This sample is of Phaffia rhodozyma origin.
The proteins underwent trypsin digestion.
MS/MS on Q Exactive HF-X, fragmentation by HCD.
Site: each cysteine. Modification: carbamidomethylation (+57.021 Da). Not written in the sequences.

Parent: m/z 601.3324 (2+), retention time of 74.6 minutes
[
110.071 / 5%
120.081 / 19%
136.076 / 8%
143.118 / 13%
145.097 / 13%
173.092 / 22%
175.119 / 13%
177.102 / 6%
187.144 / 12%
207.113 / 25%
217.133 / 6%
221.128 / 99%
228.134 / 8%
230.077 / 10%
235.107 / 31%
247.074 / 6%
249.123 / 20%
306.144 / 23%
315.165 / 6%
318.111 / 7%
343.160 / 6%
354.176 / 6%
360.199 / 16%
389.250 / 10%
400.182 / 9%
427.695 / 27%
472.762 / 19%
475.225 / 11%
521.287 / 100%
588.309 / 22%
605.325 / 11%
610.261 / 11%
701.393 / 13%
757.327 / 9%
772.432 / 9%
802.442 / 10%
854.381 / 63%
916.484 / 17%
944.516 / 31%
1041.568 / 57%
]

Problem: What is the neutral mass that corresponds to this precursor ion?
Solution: (m/z − 1.00728) × 2 = 1200.650 Da.

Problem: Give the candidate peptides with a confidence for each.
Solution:
1. TALNTILDGAGR	almost certain

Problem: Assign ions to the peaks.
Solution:
a2 145.10
b2 173.09
y1 175.12
y4 360.20
y5 475.23
y6 588.31
y7 701.39
y8 802.44
y9 916.48